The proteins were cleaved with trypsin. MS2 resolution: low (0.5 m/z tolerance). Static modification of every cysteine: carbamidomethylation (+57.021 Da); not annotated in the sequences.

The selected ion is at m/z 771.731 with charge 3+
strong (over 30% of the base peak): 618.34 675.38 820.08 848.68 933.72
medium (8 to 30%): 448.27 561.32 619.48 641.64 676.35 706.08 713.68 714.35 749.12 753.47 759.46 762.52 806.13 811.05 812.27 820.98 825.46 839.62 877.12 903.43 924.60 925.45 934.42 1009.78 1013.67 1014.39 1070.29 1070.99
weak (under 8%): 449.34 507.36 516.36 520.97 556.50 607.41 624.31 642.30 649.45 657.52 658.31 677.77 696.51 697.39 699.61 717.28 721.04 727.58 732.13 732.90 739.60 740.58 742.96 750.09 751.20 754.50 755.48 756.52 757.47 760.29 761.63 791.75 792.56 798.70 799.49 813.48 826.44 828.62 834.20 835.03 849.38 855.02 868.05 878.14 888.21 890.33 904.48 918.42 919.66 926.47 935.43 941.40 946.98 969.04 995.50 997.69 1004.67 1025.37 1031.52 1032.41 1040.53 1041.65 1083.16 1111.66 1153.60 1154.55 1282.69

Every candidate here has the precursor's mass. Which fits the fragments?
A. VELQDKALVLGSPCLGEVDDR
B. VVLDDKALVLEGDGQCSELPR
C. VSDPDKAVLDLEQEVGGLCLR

Candidate C, VSDPDKAVLDLEQEVGGLCLR.

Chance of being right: 99%
Peak annotations: 448.27 -> y3, 449.34 -> y3 isotope, 561.32 -> y4, 618.34 -> y5, 619.48 -> y5 isotope, 624.31 -> b6-H2O, 641.64 -> b12^2+, 642.30 -> b6, 675.38 -> y6, 676.35 -> y6 isotope, 706.08 -> b13^2+, 811.05 -> b15-H2O^2+, 812.27 -> b8, 820.08 -> b15^2+, 839.62 -> b16-H2O^2+, 848.68 -> b16^2+, 877.12 -> b17^2+, 903.43 -> y8, 904.48 -> y8 isotope, 924.60 -> b18-H2O^2+, 925.45 -> b9, 926.47 -> b9 isotope, 933.72 -> b18^2+, 1013.67 -> b19^2+, 1031.52 -> y9, 1040.53 -> b10, 1041.65 -> b10 isotope, 1070.29 -> b20^2+, 1153.60 -> b11, 1154.55 -> b11 isotope, 1282.69 -> b12